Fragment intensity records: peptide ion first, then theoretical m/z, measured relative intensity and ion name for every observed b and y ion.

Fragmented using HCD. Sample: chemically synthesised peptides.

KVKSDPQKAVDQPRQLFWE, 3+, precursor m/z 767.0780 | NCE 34
148.06	55	y1
228.17	28	b2
328.19	3	b6^2
334.14	66	y2
356.27	16	b3
392.22	3	b7^2
443.30	4	b4
456.27	12	b8^2
481.21	4	y3
491.79	32	b9^2
541.32	21	b10^2
558.32	100	b5
598.84	12	b11^2
662.86	4	b12^2
758.90	8	y12^2
783.44	25	b7
789.44	8	b14^2
853.47	9	b15^2
871.45	19	y14^2
878.45	7	y6
910.01	25	b16^2
911.53	9	b8
972.48	4	y16^2
975.50	52	y7
982.57	3	b9
983.55	62	b17^2
1036.53	16	y17^2
1076.59	8	b18^2
1086.07	6	y18^2
1103.56	30	y8
1196.66	6	b11
1218.59	27	y9
1317.66	14	y10
1388.70	12	y11

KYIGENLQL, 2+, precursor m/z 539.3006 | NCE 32
132.10	30	y1
260.16	14	y2
292.17	7	b2
296.16	1	b5^2
353.18	4	b6^2
373.24	1	y3
405.25	30	b3
409.72	6	b7^2
462.27	5	b4
473.75	1	b8^2
487.29	1	y4
591.31	26	b5
616.33	1	y5
705.36	100	b6
786.44	1	y7
818.44	42	b7
946.50	13	b8

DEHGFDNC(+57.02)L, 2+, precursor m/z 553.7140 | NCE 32
132.10	42	y1
245.08	4	b2
292.13	34	y2
351.13	11	b6^2
382.14	37	b3
408.15	31	b7^2
439.16	33	b4
488.17	14	b8^2
586.23	49	b5
701.25	83	b6
815.30	100	b7
975.33	24	b8

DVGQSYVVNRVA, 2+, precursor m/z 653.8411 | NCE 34
189.12	3	y2
215.10	52	b2
272.12	10	b3
329.21	1	y6^2
345.22	10	y3
400.18	7	b4
410.74	1	y7^2
459.27	38	y4
487.21	6	b5
558.34	70	y5
650.28	2	b6
657.40	63	y6
749.35	1	b7
820.47	56	y7
848.41	1	b8
907.50	100	y8
1035.56	7	y9
1092.58	40	y10
1118.56	1	b10

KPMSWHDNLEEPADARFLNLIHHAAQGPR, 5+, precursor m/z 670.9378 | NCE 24
175.12	1	y1
226.15	2	b2
329.19	1	y3
368.70	19	y7^2
384.19	3	b6^2
437.23	8	y8^2
441.70	8	b7^2
444.23	1	b4
498.72	7	b8^2
528.29	6	y5
555.26	11	b9^2
567.65	100	y15^3
599.33	10	y6
607.33	1	y11^2
619.78	7	b10^2
630.31	1	b5
662.03	22	y18^3
684.31	13	b11^2
705.04	10	y19^3
736.38	6	y7
748.05	16	y20^3
751.36	3	b19^3
767.37	2	b6
785.75	5	y21^3
789.05	3	b20^3
823.76	7	y22^3
825.86	23	b14^2
862.11	5	y23^3
872.43	2	b22^3
873.44	4	y8
1183.07	1	b20^2
1367.60	2	b11